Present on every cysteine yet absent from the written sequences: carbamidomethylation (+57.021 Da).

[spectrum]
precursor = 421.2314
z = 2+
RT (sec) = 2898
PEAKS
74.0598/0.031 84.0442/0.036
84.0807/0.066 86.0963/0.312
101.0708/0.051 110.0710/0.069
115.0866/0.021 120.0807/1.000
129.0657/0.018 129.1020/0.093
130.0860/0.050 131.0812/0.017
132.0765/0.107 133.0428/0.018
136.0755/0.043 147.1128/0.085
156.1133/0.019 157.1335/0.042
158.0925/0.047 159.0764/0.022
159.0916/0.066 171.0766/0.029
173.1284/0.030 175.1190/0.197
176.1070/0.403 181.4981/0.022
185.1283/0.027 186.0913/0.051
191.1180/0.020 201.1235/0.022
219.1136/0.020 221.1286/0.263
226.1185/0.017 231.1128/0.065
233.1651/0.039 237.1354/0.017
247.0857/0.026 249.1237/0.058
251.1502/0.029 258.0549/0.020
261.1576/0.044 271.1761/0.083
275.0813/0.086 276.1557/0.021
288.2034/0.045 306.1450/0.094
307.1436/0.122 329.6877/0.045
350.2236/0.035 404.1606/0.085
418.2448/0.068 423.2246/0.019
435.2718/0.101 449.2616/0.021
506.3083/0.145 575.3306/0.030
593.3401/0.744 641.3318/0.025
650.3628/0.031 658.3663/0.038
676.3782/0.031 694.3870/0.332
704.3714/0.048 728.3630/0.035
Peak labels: y1 175.12, y2 288.20, y3 435.27, y4 506.31, y5 593.34, y6 694.39, b2 249.12, y1-NH3 158.09, y2-NH3 271.18, y3-NH3 418.24, y5-H2O 575.33, y6-H2O 676.38, b2-H2O 231.11, a2 221.13, internal-SA-CO 131.08, internal-SA 159.08, internal-AF-CO 191.12, internal-AF 219.11, internal-FL-CO 233.17, internal-FL 261.16, internal-SAF 306.15, immonium T 74.06, immonium L/I 86.10, immonium F 120.08
Putative peptide: FTSAFLR
Posterior probability: 0.99
Lower-ranked matches: -
Calculated mass: 840.4494 Da
Mass error: -1.4 ppm
Intensity explained: 65%
Bond coverage: 6 of 6
Neutral mass: 840.448 Da
Residues the ladder does not order: none

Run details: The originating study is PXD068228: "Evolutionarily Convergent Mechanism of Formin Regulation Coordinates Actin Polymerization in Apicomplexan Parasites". The sample was taken from Toxoplasma gondii ME49. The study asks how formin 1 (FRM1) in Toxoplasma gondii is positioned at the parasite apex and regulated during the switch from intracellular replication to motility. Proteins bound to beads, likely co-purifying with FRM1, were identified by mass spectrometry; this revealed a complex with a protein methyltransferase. Peptides were produced with trypsin as the protease. Acquisition instrument: Orbitrap Eclipse.